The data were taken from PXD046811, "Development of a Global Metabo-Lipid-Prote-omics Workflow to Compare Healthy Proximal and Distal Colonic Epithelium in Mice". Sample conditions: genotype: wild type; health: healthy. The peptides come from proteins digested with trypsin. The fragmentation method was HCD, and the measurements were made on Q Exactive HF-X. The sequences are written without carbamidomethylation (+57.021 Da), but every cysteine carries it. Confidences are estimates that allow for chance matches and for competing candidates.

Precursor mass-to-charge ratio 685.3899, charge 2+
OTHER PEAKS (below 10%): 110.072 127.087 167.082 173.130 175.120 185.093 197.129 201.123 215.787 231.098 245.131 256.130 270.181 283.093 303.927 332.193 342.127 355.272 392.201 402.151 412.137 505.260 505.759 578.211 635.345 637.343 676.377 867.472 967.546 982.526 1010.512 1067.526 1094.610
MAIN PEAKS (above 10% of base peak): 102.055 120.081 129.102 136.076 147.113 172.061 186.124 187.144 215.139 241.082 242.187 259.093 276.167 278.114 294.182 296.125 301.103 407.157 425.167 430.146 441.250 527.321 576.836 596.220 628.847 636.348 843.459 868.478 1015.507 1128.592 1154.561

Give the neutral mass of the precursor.
That works out to 1368.765 Da: (m/z − 1.00728) × 2.

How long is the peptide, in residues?
Number of residues: 12.

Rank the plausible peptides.
IKLGDPLLEDTR, probability 99%

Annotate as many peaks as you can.
immonium E 102.055, y(1) 175.120, b(2) 242.187, y(2) 276.167, b(3) 355.272, b(5) 527.321, y(11)^2+ 628.847, y(7) 843.459, y(9) 1015.507, b(10) 1094.610, y(10) 1128.592

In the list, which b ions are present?
b2, b3, b5 and b10.